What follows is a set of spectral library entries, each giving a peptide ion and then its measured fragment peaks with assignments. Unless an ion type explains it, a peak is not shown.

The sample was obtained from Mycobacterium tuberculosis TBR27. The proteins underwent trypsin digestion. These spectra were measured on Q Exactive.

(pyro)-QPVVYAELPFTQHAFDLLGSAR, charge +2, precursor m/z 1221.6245
175.119 45 y(1)
235.107 60 int(YA)
280.166 185 a(3)
364.151 174 int(YAE)
379.234 491 a(4)
390.210 140 y(4)
407.228 999 b(4)
463.216 45 int(VYAE)
542.296 185 a(5)
570.292 663 b(5)
616.380 400 y(6)
641.330 404 b(6)
731.407 63 y(7)
770.365 76 b(7)
771.382 51 y(14)-H2O++
780.396 304 y(14)++
836.949 54 y(15)++
949.510 189 y(9)
1086.557 156 y(10)
1214.640 68 y(11)
1315.666 65 y(12)
1559.795 871 y(14)
Posterior probability: 99%

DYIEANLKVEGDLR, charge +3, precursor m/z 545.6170
136.076 239 imm(Y)
175.119 494 y(1)
251.103 999 a(2)
279.099 192 b(2)
288.203 798 y(2)
297.120 81 int(EAN-H2O)
315.129 72 int(EAN)
460.252 95 y(4)
557.814 83 y(10)++
579.289 95 b(10)-H2O++
589.288 155 y(5)
622.334 111 y(11)++
670.353 82 y(6)-H2O
678.882 90 y(12)++
688.363 276 y(6)
816.462 163 y(7)
Posterior probability: 99%

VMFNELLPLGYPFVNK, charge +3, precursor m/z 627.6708
120.081 101 imm(F)
129.103 179 y(1)-H2O
136.076 324 imm(Y)
147.113 64 y(1)
183.149 586 int(LP-CO)
203.121 271 a(2)
211.144 241 int(LP)
217.133 187 int(PF-CO)
231.116 109 b(2)
244.093 107 int(NE)
244.130 51 y(2)-NH3
245.128 249 int(PF)
261.156 447 y(2)
262.117 169 int(FN)
268.165 267 int(PLG)
302.677 86 y(5)++
344.195 326 int(PFV)
357.177 276 int(NEL)
360.224 237 y(3)
391.161 228 int(FNE)
393.157 56 int(MFN)
408.191 518 int(YPF)
431.229 100 int(PLGY)
507.292 80 y(4)
517.789 258 y(9)++
522.200 80 int(MFNE)
604.345 999 y(5)
621.269 201 b(5)
734.349 84 b(6)
824.431 668 y(7)
937.515 273 y(8)
1034.567 416 y(9)
Posterior probability: 99%

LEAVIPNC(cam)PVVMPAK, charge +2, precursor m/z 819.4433
129.103 37 y(1)-H2O
143.118 76 int(AV-CO)
147.113 37 y(1)
171.113 63 int(AV)
185.165 86 int(VI-CO)
197.129 37 int(PV)
201.087 77 int(EA)
212.103 87 int(PN)
213.160 115 int(VI)
215.139 153 a(2)
243.134 541 b(2)
282.145 40 int(EAV-H2O)
284.197 103 int(AVI)
296.197 58 int(PVV)
300.156 182 int(EAV)
314.171 999 b(3)
315.204 203 y(3)
357.158 30 int(C(cam)PV)
372.134 240 int(PNC(cam))
385.245 430 a(4)
395.227 37 b(4)-H2O
413.239 477 b(4)
446.243 141 y(4)
456.227 32 int(C(cam)PVV)
545.315 64 y(5)
556.784 95 y(10)++
557.287 114 y(10)++ iso1
568.254 97 int(PNC(cam)PV)
667.322 152 int(PNC(cam)PVV)
741.430 118 y(7)
901.465 52 y(8)
1015.509 30 y(9)
1016.515 34 y(9) iso1
1095.540 30 y(10)-NH3
1112.560 706 y(10)
1225.636 75 y(11)
1226.635 90 y(11) iso1
Posterior probability: 99%